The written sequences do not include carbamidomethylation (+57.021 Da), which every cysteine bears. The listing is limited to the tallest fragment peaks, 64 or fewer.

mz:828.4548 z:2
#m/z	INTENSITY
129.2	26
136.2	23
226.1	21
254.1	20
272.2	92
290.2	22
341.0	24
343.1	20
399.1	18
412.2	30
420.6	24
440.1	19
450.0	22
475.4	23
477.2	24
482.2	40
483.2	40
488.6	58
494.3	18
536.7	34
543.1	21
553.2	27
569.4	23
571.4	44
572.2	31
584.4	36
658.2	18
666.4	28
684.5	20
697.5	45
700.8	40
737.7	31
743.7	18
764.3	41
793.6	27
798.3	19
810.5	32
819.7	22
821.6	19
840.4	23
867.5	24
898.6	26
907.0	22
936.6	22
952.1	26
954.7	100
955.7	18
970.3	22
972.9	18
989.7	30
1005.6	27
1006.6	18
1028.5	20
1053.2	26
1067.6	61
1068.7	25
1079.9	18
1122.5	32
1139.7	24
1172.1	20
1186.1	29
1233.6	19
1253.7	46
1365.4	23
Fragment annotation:
y1-H2O 129.2
b3-H2O 272.2
b3 290.2
y3 341.0
y4 412.2
y5 483.2
b6-H2O 571.4
y6 584.4
y7 697.5
y8 810.5
parent-H2O²⁺ 819.7
y10-H2O 936.6
y10 954.7
y10+i 955.7
y11 1067.6
y11+i 1068.7
y13 1253.7
Best hit: STTIDALGSLLTAAGHK
Assignment confidence: 99%
PTMs: none
Molecular formula: C71H122N20O25
Error: +3.6 ppm
Cleavages seen: 10 of 16
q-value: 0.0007
Protein: GTPase/ATPase (meaB, Q8RPA0)
Observed mass: 1654.895 Da

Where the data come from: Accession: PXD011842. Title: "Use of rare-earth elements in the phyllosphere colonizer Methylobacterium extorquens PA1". Biological source: Methylorubrum extorquens PA1. The sample: strain: PA1; material: bacterial cells. Proteolysis was carried out with trypsin. The measurements used Orbitrap Fusion as the mass spectrometer and HCD for fragmentation. Low-resolution MS/MS; allow 0.5 m/z on fragment masses.